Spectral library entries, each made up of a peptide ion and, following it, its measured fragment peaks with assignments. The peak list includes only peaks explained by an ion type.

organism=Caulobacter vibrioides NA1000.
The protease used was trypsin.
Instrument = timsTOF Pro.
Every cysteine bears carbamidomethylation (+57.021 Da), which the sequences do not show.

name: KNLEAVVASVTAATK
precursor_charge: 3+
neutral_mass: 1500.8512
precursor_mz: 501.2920
Mass, Abund, Annotation
301.186, 169, y3-H2O
390.230, 113, y4
485.274, 126, b4
491.281, 462, y5
528.316, 97, a5
539.273, 256, b5-NH3
556.309, 298, b5
590.354, 335, y6
627.386, 320, a6
637.373, 82, b6-H2O
655.376, 979, b6
677.385, 999, y7
748.419, 602, y8
754.455, 262, b7
825.481, 176, b8
829.480, 109, y9-H2O
847.490, 126, y9
894.506, 65, b9-H2O
Chance of being right: 99%

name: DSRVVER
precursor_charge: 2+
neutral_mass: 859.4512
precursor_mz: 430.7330
Mass, Abund, Annotation
304.158, 57, y2
359.164, 161, b3
403.231, 117, y3
502.304, 286, y4
641.365, 72, y5-NH3
686.344, 135, b6
728.404, 63, y6-NH3
745.435, 999, y6
860.458, 763, precursor
Chance of being right: 95%

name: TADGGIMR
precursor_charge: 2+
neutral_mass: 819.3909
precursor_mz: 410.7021
Mass, Abund, Annotation
230.075, 28, internal-DGG
289.131, 60, y2-NH3
301.114, 18, internal-ADGG
306.157, 65, y2
343.162, 33, internal-DGGI
419.241, 46, y3
459.240, 23, y4-NH3
476.263, 83, y4
516.258, 34, y5-NH3
533.286, 733, y5
630.303, 74, y6-H2O
631.284, 36, y6-NH3
648.312, 999, y6
701.345, 29, y7-H2O
719.350, 173, y7
Chance of being right: 99%

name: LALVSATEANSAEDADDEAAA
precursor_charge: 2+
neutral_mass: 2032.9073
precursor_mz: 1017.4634
Mass, Abund, Annotation
298.210, 789, b3
316.113, 217, internal-AED
360.105, 232, internal-DDE
397.281, 999, b4
431.144, 337, internal-EDAD
555.353, 191, b6
656.400, 309, b7
662.267, 258, y7
785.437, 455, b8
856.475, 501, b9
970.526, 232, b10
1057.551, 241, b11
1160.431, 266, y12-H2O
1249.484, 181, y13
1785.787, 230, b18-NH3
1873.827, 634, b19
1944.888, 397, b20
Chance of being right: 99%

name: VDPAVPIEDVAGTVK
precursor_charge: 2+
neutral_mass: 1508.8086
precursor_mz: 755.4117
Mass, Abund, Annotation
268.164, 112, internal-PAV
284.123, 90, internal-DPA
312.154, 45, b3
355.197, 51, a4
383.192, 341, b4
404.250, 21, y4
454.265, 60, a5
455.215, 24, internal-PIED
475.290, 29, y5
482.261, 411, b5
574.359, 20, y6
625.320, 23, internal-PIEDVA
689.382, 29, y7
818.429, 50, y8
931.504, 27, y9
1010.543, 30, y10-H2O
1028.562, 999, y10
1127.631, 59, y11
1198.667, 18, y12
1295.720, 281, y13
Chance of being right: 99%